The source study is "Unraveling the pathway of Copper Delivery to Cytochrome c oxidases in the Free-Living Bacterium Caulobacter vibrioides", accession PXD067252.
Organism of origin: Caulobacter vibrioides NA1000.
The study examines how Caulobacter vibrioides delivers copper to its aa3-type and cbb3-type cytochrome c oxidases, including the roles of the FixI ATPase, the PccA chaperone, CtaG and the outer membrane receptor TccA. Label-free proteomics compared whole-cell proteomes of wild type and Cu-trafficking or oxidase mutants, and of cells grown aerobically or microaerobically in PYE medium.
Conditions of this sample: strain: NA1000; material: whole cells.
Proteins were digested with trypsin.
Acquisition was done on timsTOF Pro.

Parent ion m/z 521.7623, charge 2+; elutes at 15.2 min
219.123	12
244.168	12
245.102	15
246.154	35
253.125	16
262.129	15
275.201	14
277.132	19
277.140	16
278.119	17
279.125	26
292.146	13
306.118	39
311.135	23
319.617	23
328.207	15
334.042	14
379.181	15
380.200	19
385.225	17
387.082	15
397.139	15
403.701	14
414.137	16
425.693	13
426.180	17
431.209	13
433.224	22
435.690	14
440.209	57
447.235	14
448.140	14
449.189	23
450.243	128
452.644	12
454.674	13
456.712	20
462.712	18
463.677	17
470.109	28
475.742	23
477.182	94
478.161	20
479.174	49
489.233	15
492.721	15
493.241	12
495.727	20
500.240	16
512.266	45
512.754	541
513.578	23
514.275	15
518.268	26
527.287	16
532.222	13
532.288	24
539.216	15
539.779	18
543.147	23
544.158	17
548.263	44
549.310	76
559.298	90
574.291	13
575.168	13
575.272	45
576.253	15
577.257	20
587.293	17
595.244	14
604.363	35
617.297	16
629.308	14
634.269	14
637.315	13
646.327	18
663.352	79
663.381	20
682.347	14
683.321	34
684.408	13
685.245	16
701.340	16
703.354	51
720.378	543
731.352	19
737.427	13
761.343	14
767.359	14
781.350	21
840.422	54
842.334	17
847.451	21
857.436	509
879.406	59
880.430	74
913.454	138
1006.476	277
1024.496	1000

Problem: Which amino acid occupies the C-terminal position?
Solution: Arginine, symbol R.

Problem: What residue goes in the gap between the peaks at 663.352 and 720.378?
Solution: The spacing of 57.026 matches glycine (G), whose residue mass is 57.021.

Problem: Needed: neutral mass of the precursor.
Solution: 1041.510 Da [(m/z − 1.00728) × 2].

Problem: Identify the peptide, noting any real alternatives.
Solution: QGHGNVGFAR
Probability correct: 0.99

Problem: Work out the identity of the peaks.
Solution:
- y2+, 246.15
- y4+, 450.24
- y5+, 549.31
- y6+, 663.35
- y7+, 720.38
- y8+, 857.44
- y5-NH3+, 532.29
- y6-NH3+, 646.33
- y7-NH3+, 703.35
- b3-NH3+, 306.12
- b5-NH3+, 477.18
- b6-NH3+, 576.25
- precursor-H2O++, 512.75